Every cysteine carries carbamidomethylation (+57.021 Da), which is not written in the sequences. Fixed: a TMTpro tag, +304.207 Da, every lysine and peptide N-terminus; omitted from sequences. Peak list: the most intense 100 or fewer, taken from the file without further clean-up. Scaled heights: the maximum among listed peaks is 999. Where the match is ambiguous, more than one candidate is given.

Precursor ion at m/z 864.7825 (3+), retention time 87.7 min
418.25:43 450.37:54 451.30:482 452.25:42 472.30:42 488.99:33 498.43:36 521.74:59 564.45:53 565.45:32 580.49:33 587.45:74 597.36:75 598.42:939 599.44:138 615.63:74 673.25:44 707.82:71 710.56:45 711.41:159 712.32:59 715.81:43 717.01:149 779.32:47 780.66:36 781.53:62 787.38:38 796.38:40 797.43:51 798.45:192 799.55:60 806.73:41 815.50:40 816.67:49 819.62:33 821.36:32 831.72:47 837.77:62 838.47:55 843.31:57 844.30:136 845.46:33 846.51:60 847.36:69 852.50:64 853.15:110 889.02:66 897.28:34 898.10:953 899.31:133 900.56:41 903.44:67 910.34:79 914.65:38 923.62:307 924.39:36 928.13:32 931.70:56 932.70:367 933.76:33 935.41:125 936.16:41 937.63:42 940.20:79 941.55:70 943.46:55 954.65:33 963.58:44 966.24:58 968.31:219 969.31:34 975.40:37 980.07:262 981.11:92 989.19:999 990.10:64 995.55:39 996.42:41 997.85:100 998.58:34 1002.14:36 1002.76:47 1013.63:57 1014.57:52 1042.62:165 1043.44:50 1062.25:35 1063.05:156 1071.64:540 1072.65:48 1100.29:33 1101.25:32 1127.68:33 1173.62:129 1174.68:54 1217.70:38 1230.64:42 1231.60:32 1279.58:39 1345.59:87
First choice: LTGGYM[Oxidation]VMGDSFNTSLFK (99%)
Modifications: oxidation on M6 | Chemical formula: C104[13C]14H184N22[15N]4O34S2 | Theoretical neutral mass: 2591.3261 Da | Matched intensity: 56% | Bonds covered: 12 of 17 | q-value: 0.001 | Neutral mass: 2591.326 Da
Explained peaks: b16-H2O++ (989.19), b14++ (898.10), y2 (598.42), b17++ (1071.64), y1 (451.30), b15-H2O++ (932.70), y4 (798.45), b7 (1042.62), y3 (711.41), b11++ (717.01), y2 isotope (599.44), b8 (1173.62), b16++ (997.85), b10 (1345.59), y4 isotope (799.55), y3 isotope (712.32), y6 (1013.63), b6 (943.46), b8 isotope (1174.68), b7 isotope (1043.44), b1 (418.25), y1 isotope (452.25), b5 (796.38), y6-H2O (995.55)

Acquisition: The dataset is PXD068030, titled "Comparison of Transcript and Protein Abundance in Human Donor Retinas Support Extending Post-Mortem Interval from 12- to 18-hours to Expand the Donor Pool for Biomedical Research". Biological source: Homo sapiens. Digestion: trypsin. The instrument in this experiment was Orbitrap Eclipse; ions were fragmented by CID. Fragment m/z values are accurate only to about 0.5.